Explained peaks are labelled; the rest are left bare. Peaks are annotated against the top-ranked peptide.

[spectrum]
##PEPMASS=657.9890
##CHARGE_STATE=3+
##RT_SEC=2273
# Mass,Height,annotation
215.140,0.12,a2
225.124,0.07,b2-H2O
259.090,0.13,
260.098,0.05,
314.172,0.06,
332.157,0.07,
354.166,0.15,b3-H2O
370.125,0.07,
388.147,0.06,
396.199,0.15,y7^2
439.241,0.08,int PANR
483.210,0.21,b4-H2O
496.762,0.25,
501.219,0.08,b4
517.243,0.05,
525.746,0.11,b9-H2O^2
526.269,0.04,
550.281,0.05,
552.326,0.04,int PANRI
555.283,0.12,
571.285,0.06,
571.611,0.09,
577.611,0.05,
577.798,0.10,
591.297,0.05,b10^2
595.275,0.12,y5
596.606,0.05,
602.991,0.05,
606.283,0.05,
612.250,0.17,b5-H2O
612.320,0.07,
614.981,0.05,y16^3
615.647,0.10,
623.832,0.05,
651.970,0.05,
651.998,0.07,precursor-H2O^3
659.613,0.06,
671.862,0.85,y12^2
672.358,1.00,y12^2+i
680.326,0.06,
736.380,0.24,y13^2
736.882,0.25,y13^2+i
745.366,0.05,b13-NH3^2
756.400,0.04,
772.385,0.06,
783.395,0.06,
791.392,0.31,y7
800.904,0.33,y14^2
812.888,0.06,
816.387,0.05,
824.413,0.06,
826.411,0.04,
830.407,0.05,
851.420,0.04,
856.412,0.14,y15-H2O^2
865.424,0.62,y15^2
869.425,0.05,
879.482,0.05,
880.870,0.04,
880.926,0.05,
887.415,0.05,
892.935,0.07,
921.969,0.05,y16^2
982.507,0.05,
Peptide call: EIEEEPANRIPVEGFDK
Estimated confidence: fairly high, 90%
Mods: none; Calculated mass: 1970.9585 Da; Bond coverage: 7 of 16; Neutral mass: 1970.945 Da

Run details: The biological material was derived from Phocaeicola dorei CL02T00C15. Sample conditions: strain: CL02T00C15; medium: SAB+ broth. Proteolysis was carried out with trypsin. Note that the instrument was timsTOF Pro.